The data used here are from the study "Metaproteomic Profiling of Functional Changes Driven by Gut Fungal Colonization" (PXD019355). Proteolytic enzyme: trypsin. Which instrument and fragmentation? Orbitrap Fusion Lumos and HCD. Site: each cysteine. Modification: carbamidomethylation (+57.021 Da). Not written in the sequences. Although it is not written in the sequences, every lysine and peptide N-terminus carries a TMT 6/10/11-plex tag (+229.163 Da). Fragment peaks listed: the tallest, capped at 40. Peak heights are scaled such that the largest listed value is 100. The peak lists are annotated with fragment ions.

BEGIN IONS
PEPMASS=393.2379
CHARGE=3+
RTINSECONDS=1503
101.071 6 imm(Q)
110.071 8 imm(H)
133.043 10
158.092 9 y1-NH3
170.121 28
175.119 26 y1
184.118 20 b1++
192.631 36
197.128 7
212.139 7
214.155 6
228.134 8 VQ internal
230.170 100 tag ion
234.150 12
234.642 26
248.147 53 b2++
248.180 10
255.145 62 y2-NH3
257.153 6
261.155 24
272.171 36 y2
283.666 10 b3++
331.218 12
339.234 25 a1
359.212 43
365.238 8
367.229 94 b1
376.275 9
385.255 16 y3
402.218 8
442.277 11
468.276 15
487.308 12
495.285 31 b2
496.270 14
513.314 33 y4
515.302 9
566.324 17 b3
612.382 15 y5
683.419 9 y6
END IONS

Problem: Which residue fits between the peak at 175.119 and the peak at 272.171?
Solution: Peak-to-peak difference 97.052; matches proline (P), residue mass 97.053.

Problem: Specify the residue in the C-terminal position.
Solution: Arginine, R.

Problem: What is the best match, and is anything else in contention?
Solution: HQAVQLPR, very strong, 99%

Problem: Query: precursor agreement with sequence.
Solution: A theoretical m/z of 393.2383 puts the error at -1.0 ppm.

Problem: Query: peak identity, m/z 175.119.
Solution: The identity of the m/z 175.119 peak is y1: the last residue (R), charge 1+.

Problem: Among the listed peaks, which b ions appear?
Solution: b1, b2 and b3.